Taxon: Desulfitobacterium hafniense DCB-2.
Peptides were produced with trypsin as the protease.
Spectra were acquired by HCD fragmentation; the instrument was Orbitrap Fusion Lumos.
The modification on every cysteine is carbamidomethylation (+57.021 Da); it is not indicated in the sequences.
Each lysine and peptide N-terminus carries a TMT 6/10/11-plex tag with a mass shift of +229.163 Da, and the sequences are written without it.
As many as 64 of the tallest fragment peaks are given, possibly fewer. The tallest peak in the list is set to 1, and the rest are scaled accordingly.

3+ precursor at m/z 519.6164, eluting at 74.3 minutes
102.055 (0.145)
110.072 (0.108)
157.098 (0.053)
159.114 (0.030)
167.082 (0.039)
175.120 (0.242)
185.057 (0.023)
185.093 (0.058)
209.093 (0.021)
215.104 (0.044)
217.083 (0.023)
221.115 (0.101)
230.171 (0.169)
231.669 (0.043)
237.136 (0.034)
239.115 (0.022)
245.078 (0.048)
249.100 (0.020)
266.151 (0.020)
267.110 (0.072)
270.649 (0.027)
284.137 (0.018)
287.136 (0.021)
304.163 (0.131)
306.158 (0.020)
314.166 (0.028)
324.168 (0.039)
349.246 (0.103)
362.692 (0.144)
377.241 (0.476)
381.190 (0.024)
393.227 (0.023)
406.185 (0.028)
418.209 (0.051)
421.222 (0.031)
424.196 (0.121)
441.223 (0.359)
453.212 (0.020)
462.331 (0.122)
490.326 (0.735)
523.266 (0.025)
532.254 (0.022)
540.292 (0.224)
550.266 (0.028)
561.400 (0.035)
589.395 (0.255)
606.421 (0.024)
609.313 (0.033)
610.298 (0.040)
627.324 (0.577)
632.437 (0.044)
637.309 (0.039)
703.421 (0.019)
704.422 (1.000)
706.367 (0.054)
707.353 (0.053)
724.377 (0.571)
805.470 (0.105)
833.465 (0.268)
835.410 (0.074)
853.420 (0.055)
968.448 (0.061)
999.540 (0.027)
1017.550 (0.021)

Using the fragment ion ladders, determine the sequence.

Precursor: m/z 519.6164; charge: 3+; neutral mass: 1555.827 Da.

Series: y; read from: C-terminus; start: water plus a proton (19.018):
y1 175.120: +156.102 = R
y2 304.163: +129.043 = E
y3 441.223: +137.060 = H
y4 540.292: +99.069 = V
y5 627.324: +87.032 = S
y6 724.377: +97.053 = P
y7 853.420: +129.043 = E
y8 968.448: +115.028 = D
What is left from the last y ion to MH+: 588.39 = a gap, not read here

b fragments, read from the N-terminus, starting with one proton (1.007):
b1 377.241: +376.234 = F with the terminal +229.16
b2 490.326: +113.085 = L/I
b3 589.395: +99.069 = V
b4 704.422: +115.027 = D
b5 833.465: +129.043 = E
b7 1017.550: +184.085 = a gap that could be P + S

Peptide match FIVDEPSVHER; calc. mass 1555.820 Da. Note that the steps do not separate L from I.

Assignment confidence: 0.99
Fragment matches: 175.12: y1 | 304.16: y2 | 441.22: y3 | 221.12: y3++ | 540.29: y4 | 270.65: y4++ | 627.32: y5 | 314.17: y5++ | 724.38: y6 | 362.69: y6++ | 853.42: y7 | 968.45: y8 | 377.24: b1 | 490.33: b2 | 589.40: b3 | 704.42: b4 | 833.47: b5 | 1017.55: b7 | 287.14: y2-NH3 | 424.20: y3-NH3 | 523.27: y4-NH3 | 609.31: y5-H2O | 610.30: y5-NH3 | 706.37: y6-H2O | 707.35: y6-NH3 | 835.41: y7-H2O | 418.21: y7-H2O++ | 999.54: b7-H2O | 349.25: a1 | 462.33: a2 | 561.40: a3 | 805.47: a5 | 157.10: internal PS-CO | 167.08: internal PS-H2O | 185.09: internal PS | 215.10: internal VD | 217.08: internal DE-CO | 237.14: internal VH | 239.12: internal HE-CO | 245.08: internal DE | 249.10: internal HE-H2O | 267.11: internal HE | 306.16: internal SVH-H2O | 324.17: internal SVH | 421.22: internal PSVH | 453.21: internal SVHE | 550.27: internal PSVHE | 102.06: imm(E) | 110.07: imm(H) | 230.17: cleaved tag